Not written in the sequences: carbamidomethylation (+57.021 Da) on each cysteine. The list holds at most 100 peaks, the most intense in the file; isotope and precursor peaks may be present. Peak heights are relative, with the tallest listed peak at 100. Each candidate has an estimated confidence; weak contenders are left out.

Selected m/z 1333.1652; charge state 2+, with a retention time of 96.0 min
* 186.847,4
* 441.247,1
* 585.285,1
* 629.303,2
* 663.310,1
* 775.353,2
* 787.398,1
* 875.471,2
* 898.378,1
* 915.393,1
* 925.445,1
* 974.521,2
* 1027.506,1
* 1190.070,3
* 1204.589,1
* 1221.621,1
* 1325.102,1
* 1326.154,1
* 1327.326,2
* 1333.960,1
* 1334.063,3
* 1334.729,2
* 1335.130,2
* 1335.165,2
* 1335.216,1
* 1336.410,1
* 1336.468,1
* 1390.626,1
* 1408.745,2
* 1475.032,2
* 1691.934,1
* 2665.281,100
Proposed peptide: GMVGGVQGNDADASLTAFVVIAMQEGK - 60%
Peak assignments: 2665.281: parent | 629.303: b7 | 875.471: y8 | 974.521: y9 | 898.378: b10-NH3 | 663.310: y6 | 915.393: b10

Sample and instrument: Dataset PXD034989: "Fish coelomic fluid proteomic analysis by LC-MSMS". Enzyme used for proteolysis: trypsin. Spectra from timsTOF Pro.